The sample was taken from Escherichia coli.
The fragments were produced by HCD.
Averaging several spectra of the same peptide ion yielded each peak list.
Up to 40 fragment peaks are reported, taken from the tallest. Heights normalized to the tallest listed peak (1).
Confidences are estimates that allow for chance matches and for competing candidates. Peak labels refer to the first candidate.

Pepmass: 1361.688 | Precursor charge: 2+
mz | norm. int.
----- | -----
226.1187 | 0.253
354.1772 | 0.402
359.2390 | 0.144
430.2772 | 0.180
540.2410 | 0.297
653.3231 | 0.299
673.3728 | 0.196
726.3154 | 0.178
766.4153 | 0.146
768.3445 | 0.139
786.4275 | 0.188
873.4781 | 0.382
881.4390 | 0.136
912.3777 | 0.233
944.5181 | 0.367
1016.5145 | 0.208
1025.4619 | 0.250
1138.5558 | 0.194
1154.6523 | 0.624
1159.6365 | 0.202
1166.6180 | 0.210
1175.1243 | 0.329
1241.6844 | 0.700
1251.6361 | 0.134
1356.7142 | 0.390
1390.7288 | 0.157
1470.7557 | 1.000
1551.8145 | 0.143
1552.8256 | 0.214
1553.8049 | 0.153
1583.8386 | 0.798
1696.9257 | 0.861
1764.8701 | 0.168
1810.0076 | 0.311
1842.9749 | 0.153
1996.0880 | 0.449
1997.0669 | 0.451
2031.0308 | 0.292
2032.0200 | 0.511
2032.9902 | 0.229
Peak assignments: y12 (1241.6844); y11 (1154.6523); b19-H2O (2032.0200); y19 (1997.0669); internal PQQ (354.1772); y13 (1356.7142); y8 (873.4781); y9 (944.5181); internal PQQGEI (653.3231); internal PQQGE (540.2410); internal PQ (226.1187); b9 (1025.4619); b8 (912.3777); b19-NH3 (2032.9902); y22-H2O^2 (1166.6180); y6 (673.3728); b10 (1138.5558); y4 (430.2772); b6 (726.3154); y3 (359.2390); b11 (1251.6361)
Call: AWDPQQGEILLN(+0.98)DSPIASLNEAALR
Confidence: strong
PTMs: deamidation on N12
Monoisotopic mass: 2721.3610 Da
Intensity explained: 52%
Bond coverage: 13 of 24
Protein: Glutathione/L-cysteine transport system ATP-binding/permease protein CydC (cydC, P23886)
Protein positions: 389-413